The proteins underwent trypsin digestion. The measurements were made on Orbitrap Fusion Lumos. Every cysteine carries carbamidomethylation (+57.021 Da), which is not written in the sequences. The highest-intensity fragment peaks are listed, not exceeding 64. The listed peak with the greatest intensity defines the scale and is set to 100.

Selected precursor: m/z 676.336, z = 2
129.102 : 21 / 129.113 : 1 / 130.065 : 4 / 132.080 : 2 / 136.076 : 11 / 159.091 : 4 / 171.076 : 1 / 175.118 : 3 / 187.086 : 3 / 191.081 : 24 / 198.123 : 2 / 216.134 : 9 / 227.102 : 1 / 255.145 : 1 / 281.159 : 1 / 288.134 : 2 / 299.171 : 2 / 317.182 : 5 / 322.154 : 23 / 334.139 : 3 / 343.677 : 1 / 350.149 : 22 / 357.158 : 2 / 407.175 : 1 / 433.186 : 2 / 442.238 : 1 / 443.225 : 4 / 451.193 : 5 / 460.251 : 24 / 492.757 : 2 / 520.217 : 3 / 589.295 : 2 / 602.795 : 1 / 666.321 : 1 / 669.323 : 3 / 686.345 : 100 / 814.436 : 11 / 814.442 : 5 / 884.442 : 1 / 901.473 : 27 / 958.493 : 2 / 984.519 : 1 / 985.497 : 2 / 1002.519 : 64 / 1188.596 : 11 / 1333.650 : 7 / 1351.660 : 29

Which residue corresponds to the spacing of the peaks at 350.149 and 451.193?
The step is 101.044; threonine (T) has residue mass 101.048 and matches it.

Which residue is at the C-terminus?
The residue is arginine (R).

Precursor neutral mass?
Neutral mass = 2 × (m/z − 1.00728) = 1350.657 Da.

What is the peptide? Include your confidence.
YWTSKPEPSTR
Confidence in the match: 99%

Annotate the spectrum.
immonium R at 129.113 | immonium Y at 136.076 | immonium W at 159.091 | y1 at 175.118 | int(SK-H2O) at 198.123 | int(SK) at 216.134 | int(PE) at 227.102 | int(WT) at 288.134 | int(TSK-H2O) at 299.171 | int(TSK) at 317.182 | a2 at 322.154 | y6++ at 343.677 | b2 at 350.149 | b3-H2O at 433.186 | y4-H2O at 442.238 | y4-NH3 at 443.225 | b3 at 451.193 | y4 at 460.251 | y9-H2O++ at 492.757 | b4-H2O at 520.217 | y5 at 589.295 | b5 at 666.321 | y6-NH3 at 669.323 | y6 at 686.345 | y7 at 814.442 | y8-NH3 at 884.442 | y8 at 901.473 | y9-H2O at 984.519 | y9-NH3 at 985.497 | y9 at 1002.519 | y10 at 1188.596 | precursor at 1351.660

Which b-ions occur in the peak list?
b2, b3 and b5.

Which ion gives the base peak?
m/z 686.345: y6, the last 6 residues (PEPSTR), charge 1+.

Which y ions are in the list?
y1, y4, y5, y6, y7, y8, y9 and y10.

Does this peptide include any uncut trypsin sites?
None.